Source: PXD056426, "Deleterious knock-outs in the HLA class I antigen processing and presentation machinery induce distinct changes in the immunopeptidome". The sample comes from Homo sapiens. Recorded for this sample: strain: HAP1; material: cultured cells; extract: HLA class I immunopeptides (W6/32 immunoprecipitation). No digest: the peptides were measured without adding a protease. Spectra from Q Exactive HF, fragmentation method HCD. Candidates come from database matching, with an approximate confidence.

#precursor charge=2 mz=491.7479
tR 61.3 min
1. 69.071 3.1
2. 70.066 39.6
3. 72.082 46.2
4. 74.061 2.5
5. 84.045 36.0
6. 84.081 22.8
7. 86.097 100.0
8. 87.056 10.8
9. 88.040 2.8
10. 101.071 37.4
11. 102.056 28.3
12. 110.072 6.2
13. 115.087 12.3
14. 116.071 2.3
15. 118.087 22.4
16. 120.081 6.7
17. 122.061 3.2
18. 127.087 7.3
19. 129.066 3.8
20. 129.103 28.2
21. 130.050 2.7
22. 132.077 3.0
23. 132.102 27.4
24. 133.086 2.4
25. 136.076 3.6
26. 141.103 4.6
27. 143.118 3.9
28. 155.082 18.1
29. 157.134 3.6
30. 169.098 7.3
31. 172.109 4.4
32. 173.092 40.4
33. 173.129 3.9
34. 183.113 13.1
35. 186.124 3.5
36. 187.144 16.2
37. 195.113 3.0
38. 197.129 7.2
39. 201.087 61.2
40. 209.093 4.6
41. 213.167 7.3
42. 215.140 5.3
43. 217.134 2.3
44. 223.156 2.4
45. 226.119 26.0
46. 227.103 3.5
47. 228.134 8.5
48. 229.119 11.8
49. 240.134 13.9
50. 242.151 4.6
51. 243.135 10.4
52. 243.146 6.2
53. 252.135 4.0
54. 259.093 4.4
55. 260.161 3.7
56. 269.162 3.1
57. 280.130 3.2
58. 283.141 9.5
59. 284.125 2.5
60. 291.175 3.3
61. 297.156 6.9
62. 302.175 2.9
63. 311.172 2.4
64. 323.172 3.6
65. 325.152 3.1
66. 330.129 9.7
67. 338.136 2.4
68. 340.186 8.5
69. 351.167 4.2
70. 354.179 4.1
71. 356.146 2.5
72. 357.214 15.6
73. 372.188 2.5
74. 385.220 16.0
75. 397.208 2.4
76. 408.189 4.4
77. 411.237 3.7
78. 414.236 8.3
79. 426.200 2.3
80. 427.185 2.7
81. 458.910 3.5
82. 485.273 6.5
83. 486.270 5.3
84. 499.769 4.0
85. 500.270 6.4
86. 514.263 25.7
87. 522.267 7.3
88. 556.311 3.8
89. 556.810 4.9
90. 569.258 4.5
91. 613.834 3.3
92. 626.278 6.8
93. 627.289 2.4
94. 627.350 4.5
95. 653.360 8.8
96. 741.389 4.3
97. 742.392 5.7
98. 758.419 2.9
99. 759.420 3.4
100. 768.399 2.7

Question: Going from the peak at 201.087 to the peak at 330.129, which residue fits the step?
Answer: Delta = 129.042; match: glutamate (E) (residue mass 129.043).

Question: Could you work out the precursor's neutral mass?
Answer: Neutral mass: 981.481 Da; formula: (m/z − 1.00728) × 2.

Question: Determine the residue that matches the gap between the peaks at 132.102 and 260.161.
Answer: The residue matching the gap of 128.059 is glutamine (Q), residue mass 128.059.

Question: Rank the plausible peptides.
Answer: AEEPAAGPQL - very strong

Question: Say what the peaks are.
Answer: {"132.10": "y1", "260.16": "y2", "357.21": "y3", "414.24": "y4", "485.27": "y5", "556.31": "y6", "653.36": "y7", "201.09": "b2", "330.13": "b3", "427.19": "b4", "569.26": "b6", "626.28": "b7", "242.15": "y2-H2O", "243.14": "y2-NH3", "340.19": "y3-NH3", "397.21": "y4-NH3", "173.09": "a2", "226.12": "int. AGP", "240.13": "int. PAA", "283.14": "int. GPQ", "297.16": "int. PAAG", "338.14": "int. EEP-H2O", "354.18": "int. AGPQ", "356.15": "int. EEP", "522.27": "int. PAAGPQ", "70.07": "immonium P", "84.05": "immonium E-H2O", "86.10": "immonium L/I", "101.07": "immonium Q", "102.06": "immonium E"}